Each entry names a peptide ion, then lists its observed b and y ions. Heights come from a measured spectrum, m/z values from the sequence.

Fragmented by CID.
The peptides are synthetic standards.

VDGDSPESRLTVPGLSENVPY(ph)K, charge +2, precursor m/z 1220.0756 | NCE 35
picco 390.142: 0.03 <y(2)>
picco 487.195: 0.48 <y(3)>
picco 586.264: 0.05 <y(4)>
picco 700.278: 0.08 <b(7)>
picco 826.924: 0.06 <y(14)++>
picco 829.349: 0.01 <y(6)>
picco 870.426: 0.16 <b(17)++>
picco 916.381: 0.09 <y(7)>
picco 934.961: 0.03 <y(16)++>
picco 943.412: 0.05 <b(9)>
picco 983.488: 0.10 <y(17)++>
picco 1027.004: 0.49 <y(18)++>
picco 1029.465: 0.03 <y(8)>
picco 1056.496: 0.05 <b(10)>
picco 1084.517: 0.01 <y(19)++>
picco 1086.487: 0.08 <y(9)>
picco 1113.028: 0.50 <y(20)++>
picco 1147.023: 0.01 <b(21)++>
picco 1157.543: 0.10 <b(11)>
picco 1183.539: 1.00 <y(10)>
picco 1256.612: 0.62 <b(12)>
picco 1282.608: 0.07 <y(11)>
picco 1353.664: 0.02 <b(13)>
picco 1383.656: 0.05 <y(12)>
picco 1410.686: 0.01 <b(14)>
picco 1496.740: 0.03 <y(13)>
picco 1523.770: 0.08 <b(15)>
picco 1610.802: 0.02 <b(16)>
picco 1652.841: 0.01 <y(14)>
picco 1739.873: 0.11 <y(15)>
picco 1853.888: 0.04 <b(18)>
picco 1952.956: 0.39 <b(19)>

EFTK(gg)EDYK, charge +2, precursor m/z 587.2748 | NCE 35
picco 277.118: 0.06 <b(2)>
picco 310.176: 1.00 <y(2)>
picco 310.656: 0.11 <b(4)++>
picco 378.166: 0.02 <b(3)>
picco 398.695: 0.07 <y(5)++>
picco 425.203: 0.21 <y(3)>
picco 449.219: 0.21 <y(6)++>
picco 514.222: 0.01 <b(7)++>
picco 522.753: 0.12 <y(7)++>
picco 554.246: 0.42 <y(4)>
picco 620.304: 0.04 <b(4)>
picco 749.346: 0.02 <b(5)>
picco 796.384: 0.14 <y(5)>
picco 864.373: 0.43 <b(6)>
picco 897.431: 0.29 <y(6)>
picco 1027.437: 0.05 <b(7)>
picco 1044.500: 0.02 <y(7)>

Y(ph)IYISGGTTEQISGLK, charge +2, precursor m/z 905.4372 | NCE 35
picco 317.218: 0.02 <y(3)>
picco 357.121: 0.15 <b(2)>
picco 404.250: 0.09 <y(4)>
picco 488.769: 0.03 <y(9)++>
picco 517.334: 0.06 <y(5)>
picco 520.184: 0.35 <b(3)>
picco 545.791: 0.02 <y(11)++>
picco 589.307: 0.06 <y(12)++>
picco 633.268: 0.21 <b(4)>
picco 645.393: 0.13 <y(6)>
picco 645.849: 0.05 <y(13)++>
picco 720.300: 0.11 <b(5)>
picco 727.380: 0.32 <y(14)++>
picco 774.436: 0.12 <y(7)>
picco 777.322: 0.10 <b(6)>
picco 783.922: 0.04 <y(15)++>
picco 834.343: 0.08 <b(7)>
picco 875.483: 0.15 <y(8)>
picco 935.391: 0.03 <b(8)>
picco 976.531: 0.06 <y(9)>
picco 1033.552: 0.14 <y(10)>
picco 1036.439: 0.05 <b(9)>
picco 1090.574: 0.37 <y(11)>
picco 1165.481: 0.05 <b(10)>
picco 1177.606: 1.00 <y(12)>
picco 1290.690: 0.28 <y(13)>
picco 1293.540: 0.04 <b(11)>
picco 1406.624: 0.09 <b(12)>
picco 1453.753: 0.11 <y(14)>
picco 1493.656: 0.02 <b(13)>
picco 1550.677: 0.02 <b(14)>
picco 1566.837: 0.02 <y(15)>
picco 1663.761: 0.06 <b(15)>

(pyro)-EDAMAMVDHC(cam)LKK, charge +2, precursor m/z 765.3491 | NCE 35
picco 275.208: 0.04 <y(2)>
picco 298.103: 0.11 <b(3)>
picco 388.292: 0.05 <y(3)>
picco 400.708: 0.01 <y(6)++>
picco 429.144: 0.54 <b(4)>
picco 450.242: 0.02 <y(7)++>
picco 500.181: 1.00 <b(5)>
picco 515.762: 0.12 <y(8)++>
picco 548.323: 0.17 <y(4)>
picco 551.281: 0.20 <y(9)++>
picco 616.801: 0.11 <y(10)++>
picco 631.221: 0.37 <b(6)>
picco 652.320: 0.51 <y(11)++>
picco 685.381: 0.97 <y(5)>
picco 692.296: 0.05 <b(12)++>
picco 709.833: 0.02 <y(12)++>
picco 730.290: 0.12 <b(7)>
picco 800.408: 0.58 <y(6)>
picco 845.317: 0.03 <b(8)>
picco 899.477: 0.56 <y(7)>
picco 982.376: 0.10 <b(9)>
picco 1030.517: 0.43 <y(8)>
picco 1101.554: 0.20 <y(9)>
picco 1142.406: 0.10 <b(10)>
picco 1255.490: 0.37 <b(11)>
picco 1303.632: 0.01 <y(11)>
picco 1383.585: 0.23 <b(12)>

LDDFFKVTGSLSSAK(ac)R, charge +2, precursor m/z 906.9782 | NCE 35
picco 344.145: 0.05 <b(3)>
picco 345.224: 0.01 <y(2)>
picco 416.262: 0.02 <y(3)>
picco 491.214: 0.04 <b(4)>
picco 503.294: 0.06 <y(4)>
picco 588.341: 0.06 <y(11)++>
picco 590.326: 0.12 <y(5)>
picco 638.282: 0.10 <b(5)>
picco 655.835: 0.05 <b(12)++>
picco 661.875: 0.08 <y(12)++>
picco 703.410: 0.07 <y(6)>
picco 734.870: 0.01 <b(14)++>
picco 735.409: 0.17 <y(13)++>
picco 766.377: 0.06 <b(6)>
picco 790.442: 0.11 <y(7)>
picco 792.923: 0.34 <y(14)++>
picco 819.922: 0.01 <b(15)++>
picco 847.463: 0.51 <y(8)>
picco 850.436: 0.04 <y(15)++>
picco 865.445: 0.36 <b(7)>
picco 948.511: 1.00 <y(9)>
picco 966.493: 0.12 <b(8)>
picco 1023.515: 0.03 <b(9)>
picco 1047.579: 0.56 <y(10)>
picco 1110.547: 0.04 <b(10)>
picco 1175.674: 0.22 <y(11)>
picco 1223.631: 0.05 <b(11)>
picco 1310.663: 0.02 <b(12)>
picco 1322.743: 0.07 <y(12)>
picco 1397.695: 0.01 <b(13)>
picco 1468.732: 0.02 <b(14)>
picco 1638.837: 0.05 <b(15)>